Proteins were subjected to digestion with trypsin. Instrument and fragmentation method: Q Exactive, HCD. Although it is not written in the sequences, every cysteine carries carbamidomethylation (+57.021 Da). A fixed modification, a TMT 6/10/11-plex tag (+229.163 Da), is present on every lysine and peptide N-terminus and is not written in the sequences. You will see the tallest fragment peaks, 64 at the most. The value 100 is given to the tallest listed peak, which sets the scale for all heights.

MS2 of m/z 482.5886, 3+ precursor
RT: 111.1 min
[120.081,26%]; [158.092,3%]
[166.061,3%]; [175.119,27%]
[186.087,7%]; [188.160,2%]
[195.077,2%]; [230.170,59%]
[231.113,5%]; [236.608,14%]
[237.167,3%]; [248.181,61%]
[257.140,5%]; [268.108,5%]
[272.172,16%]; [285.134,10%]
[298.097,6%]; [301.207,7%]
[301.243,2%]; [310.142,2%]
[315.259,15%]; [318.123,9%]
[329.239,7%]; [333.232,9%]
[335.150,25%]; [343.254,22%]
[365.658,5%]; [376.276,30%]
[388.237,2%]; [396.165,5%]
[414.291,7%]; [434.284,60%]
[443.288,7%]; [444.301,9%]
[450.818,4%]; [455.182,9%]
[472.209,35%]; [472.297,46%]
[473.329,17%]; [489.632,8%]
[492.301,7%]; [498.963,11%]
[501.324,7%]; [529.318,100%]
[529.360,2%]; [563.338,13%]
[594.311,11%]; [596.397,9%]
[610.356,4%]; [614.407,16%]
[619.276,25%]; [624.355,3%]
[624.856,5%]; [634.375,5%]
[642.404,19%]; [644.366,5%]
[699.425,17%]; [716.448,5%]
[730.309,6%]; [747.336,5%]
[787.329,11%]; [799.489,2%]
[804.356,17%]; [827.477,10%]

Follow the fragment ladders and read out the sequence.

The uncharged mass of the precursor at m/z 482.5886 (3+) is 1444.744 Da.

With water plus a proton (19.018) as the starting point, the y ladder from the C-terminus reads:
y1 175.119: +156.101 = R
y2 335.150: +160.031 = C(+57.02)
y3 472.209: +137.059 = H
y4 619.276: +147.067 = F
y5 747.336: +128.060 = Q
y6 804.356: +57.020 = G
MH+ - last y ion: 641.40 = a gap (residues unknown)

b ions, from the N-terminus, starting at a proton (1.007):
b1 343.254: +342.247 = L/I with the terminal +229.16
b2 472.297: +129.043 = E
b3 529.318: +57.021 = G
b4 642.404: +113.086 = L/I
b5 699.425: +57.021 = G
b6 827.477: +128.052 = Q

Record: peptide LEGIGQFHCR, matched; mass 1444.745 Da, calculated. These steps cannot tell L from I.

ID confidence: 0.99
Fragment matches:
y1	175.119
y2	335.150
y3	472.209
y3²⁺	236.608
y4	619.276
y4²⁺	310.142
y5	747.336
y6	804.356
b1	343.254
b2	472.297
b3	529.318
b4	642.404
b5	699.425
b6	827.477
y1-NH3	158.092
y2-NH3	318.123
y3-NH3	455.182
y5-NH3	730.309
y5-NH3²⁺	365.658
y6-NH3	787.329
a1	315.259
a2	444.301
a3	501.324
a4	614.407
a6	799.489
internal-GQ	186.087
internal-FH-CO	257.140
internal-FH	285.134
internal-HC	298.097
F immonium	120.081
intact tag	230.170